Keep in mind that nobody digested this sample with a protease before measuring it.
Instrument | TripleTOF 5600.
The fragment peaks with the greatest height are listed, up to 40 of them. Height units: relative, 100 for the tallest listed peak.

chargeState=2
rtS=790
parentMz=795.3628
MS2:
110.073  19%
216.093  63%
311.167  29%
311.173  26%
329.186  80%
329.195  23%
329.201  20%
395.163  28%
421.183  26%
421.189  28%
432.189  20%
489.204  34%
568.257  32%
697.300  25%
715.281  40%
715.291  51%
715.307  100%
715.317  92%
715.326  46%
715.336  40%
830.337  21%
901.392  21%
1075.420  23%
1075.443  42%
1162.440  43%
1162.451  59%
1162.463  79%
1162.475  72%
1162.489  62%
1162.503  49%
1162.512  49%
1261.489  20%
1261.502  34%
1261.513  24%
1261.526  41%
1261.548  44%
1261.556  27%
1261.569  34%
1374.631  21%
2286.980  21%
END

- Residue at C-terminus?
  The residue is glutamate (E).

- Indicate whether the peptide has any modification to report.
  No.

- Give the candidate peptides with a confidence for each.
  NTLVSSSADPEGHFE
Conf.: secure, 99%

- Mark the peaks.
  432.19,y3 +HFE
489.20,y4 +G
715.31,y6 +PE
830.34,y7 +D
901.39,y8 +A
1075.44,y10 +SS
1162.46,y11 +S
1261.53,y12 +V
1374.63,y13 +L
216.09,b2 +NT
329.19,b3 +L
697.30,y6-H2O
311.17,b3-H2O
421.18,int(PEGH)
568.26,int(PEGHF)
110.07,H immonium

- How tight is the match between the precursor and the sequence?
  The computed m/z is 795.3575; the error is therefore +6.6 ppm.

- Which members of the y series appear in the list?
  y3, y4, y6, y7, y8, y10, y11, y12 and y13.

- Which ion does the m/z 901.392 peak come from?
  The peak at m/z 901.392 is the ion y8, which here means the last 8 residues (ADPEGHFE), charge 1+.

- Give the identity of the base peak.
  The ion observed at m/z 715.307 is y6. It represents the last 6 residues (PEGHFE), charge 1+.